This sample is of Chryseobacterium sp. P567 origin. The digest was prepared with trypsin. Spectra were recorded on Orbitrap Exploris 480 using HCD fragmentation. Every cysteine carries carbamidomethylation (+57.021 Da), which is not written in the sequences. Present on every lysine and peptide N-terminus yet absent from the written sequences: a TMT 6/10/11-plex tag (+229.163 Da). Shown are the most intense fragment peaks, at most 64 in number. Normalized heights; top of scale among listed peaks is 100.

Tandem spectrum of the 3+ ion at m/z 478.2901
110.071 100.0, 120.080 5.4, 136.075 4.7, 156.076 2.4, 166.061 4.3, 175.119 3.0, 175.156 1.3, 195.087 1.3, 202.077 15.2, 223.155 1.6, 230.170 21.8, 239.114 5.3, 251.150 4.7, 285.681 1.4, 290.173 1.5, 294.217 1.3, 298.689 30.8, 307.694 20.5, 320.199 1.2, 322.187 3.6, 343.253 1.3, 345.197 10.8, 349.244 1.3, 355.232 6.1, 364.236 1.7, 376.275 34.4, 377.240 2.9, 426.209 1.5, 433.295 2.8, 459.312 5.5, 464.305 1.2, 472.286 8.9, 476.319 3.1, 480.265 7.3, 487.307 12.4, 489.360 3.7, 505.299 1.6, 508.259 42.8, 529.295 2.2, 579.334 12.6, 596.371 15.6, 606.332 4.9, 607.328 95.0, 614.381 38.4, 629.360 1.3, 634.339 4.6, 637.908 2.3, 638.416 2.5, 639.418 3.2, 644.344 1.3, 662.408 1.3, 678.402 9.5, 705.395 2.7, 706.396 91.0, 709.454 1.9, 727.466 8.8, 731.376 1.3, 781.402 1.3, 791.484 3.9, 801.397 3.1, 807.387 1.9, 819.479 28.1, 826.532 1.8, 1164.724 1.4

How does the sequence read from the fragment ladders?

The precursor's neutral mass is 1431.848 Da, given m/z 478.2901 and charge 3+.

We read the y series from the C-terminus, starting from water plus a proton (19.018):
y1 376.275: +357.257 = K(+229.16)
y3 614.381: +238.106 = a gap that could be H + T
y4 727.466: +113.085 = L/I
y5 826.532: +99.066 = V
Subtracting the last y ion from MH+: 606.32 = an unresolved gap

b series from the N-terminal end, starting value H+ (1.007):
b1 345.197: +344.190 = D with the terminal +229.16
b2 508.259: +163.062 = Y
b3 607.328: +99.069 = V
b4 706.396: +99.068 = V
b5 819.479: +113.083 = L/I
From the last b ion to the whole peptide (MH+, less water): 595.37 = an unresolved gap

These steps get as far as DYVVL[gap 238.106]K, leaving the gaps open. Each L may be isoleucine.

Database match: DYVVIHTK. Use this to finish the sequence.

238.106: HT, 238.107 by calculation
Total: 1431.849 Da calculated, 1431.848 Da from the precursor.

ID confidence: 99%
Interpreted peaks: 110.071: Imm-H, 136.075: Imm-Y, 223.155: int IH-CO, 230.170: whole tag, 239.114: int HT, 251.150: int IH, 298.689: y3-H2O 2+, 307.694: y3 2+, 345.197: b1, 355.232: y4-H2O 2+, 364.236: y4 2+, 376.275: y1, 459.312: y2-H2O, 472.286: precursor-H2O 3+, 480.265: a2, 508.259: b2, 529.295: b7 2+, 579.334: a3, 596.371: y3-H2O, 607.328: b3, 614.381: y3, 678.402: a4, 706.396: b4, 709.454: y4-H2O, 727.466: y4, 791.484: a5, 819.479: b5, 826.532: y5